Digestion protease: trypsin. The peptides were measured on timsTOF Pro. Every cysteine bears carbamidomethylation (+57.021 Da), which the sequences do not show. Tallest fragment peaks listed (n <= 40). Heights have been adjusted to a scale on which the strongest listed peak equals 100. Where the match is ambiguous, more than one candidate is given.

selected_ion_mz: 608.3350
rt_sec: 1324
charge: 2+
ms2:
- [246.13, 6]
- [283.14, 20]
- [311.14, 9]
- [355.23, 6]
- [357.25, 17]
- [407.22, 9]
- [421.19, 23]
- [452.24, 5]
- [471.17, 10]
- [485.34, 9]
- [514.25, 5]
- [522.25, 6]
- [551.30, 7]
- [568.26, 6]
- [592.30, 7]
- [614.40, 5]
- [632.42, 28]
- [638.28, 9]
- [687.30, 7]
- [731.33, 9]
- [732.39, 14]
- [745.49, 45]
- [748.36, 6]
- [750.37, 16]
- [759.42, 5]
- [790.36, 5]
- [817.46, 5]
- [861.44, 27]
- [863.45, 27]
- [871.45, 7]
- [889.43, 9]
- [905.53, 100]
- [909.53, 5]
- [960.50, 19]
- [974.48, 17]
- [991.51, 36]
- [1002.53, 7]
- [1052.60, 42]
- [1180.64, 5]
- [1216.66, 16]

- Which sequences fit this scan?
  YFCLFKPLK
Estimated confidence: 0.99

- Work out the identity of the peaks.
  {"y7": 905.53, "y6": 745.49, "y8": 1052.60, "y5": 632.42, "int. FCL": 421.19, "a2": 283.14, "y3": 357.25, "b3": 471.17, "y4": 485.34, "b2": 311.14, "b5": 731.33, "int. FCLF": 568.26}

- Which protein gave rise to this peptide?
  DnaJ homolog subfamily C member 16 (Dnajc16, Q80TN4), residues 705 to 713.

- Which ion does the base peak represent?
  The annotation at m/z 905.53 is y7, which stands for the last 7 residues (CLFKPLK), charge 1+.